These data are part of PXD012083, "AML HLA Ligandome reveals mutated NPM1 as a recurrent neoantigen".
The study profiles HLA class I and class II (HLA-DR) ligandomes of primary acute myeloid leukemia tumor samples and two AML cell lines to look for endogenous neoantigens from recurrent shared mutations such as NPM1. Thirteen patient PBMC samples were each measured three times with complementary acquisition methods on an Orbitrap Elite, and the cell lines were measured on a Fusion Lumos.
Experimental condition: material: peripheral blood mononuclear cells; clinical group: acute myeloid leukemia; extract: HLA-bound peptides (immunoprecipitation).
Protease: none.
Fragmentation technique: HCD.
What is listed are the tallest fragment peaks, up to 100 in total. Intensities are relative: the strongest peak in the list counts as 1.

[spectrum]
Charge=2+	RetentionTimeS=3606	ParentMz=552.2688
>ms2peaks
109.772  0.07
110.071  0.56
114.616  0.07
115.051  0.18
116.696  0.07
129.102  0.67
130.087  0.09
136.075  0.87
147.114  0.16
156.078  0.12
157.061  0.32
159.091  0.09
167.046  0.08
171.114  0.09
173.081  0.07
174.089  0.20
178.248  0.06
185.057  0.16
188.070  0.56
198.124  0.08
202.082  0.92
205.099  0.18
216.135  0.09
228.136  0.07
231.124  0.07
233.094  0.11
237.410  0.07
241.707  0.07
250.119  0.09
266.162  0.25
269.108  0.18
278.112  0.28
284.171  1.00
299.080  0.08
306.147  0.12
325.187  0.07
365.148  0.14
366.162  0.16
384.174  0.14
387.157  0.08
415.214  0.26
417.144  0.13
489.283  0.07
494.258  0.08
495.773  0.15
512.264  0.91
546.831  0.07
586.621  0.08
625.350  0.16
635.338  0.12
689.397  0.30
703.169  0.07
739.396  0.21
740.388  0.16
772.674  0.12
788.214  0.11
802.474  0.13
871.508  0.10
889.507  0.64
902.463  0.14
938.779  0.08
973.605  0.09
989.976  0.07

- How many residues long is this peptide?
  9 amino acid residues.

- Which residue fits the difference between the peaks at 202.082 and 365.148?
  The spacing of 163.066 matches tyrosine (Y), whose residue mass is 163.063.

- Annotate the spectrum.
  147.114 [y1 +K] | 284.171 [y2 +H] | 415.214 [y3 +M] | 512.264 [y4 +P] | 625.350 [y5 +L] | 739.396 [y6 +N] | 902.463 [y7 +Y] | 202.082 [b2 +SN] | 365.148 [b3 +Y] | 129.102 [y1-H2O] | 130.087 [y1-NH3] | 266.162 [y2-H2O] | 494.258 [y4-H2O] | 185.057 [b2-NH3] | 174.089 [a2] | 228.136 [internal NL] | 269.108 [internal MH] | 325.187 [internal NLP] | 366.162 [internal PMH] | 110.071 [imm. H] | 136.075 [imm. Y]

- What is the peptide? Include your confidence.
  SNYNLPMHK
Posterior probability: 0.99
Other candidates: -

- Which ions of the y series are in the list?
  y1, y2, y3, y4, y5, y6 and y7.

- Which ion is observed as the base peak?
  The ion observed at m/z 284.171 is y2. It represents the last 2 residues (HK), charge 1+.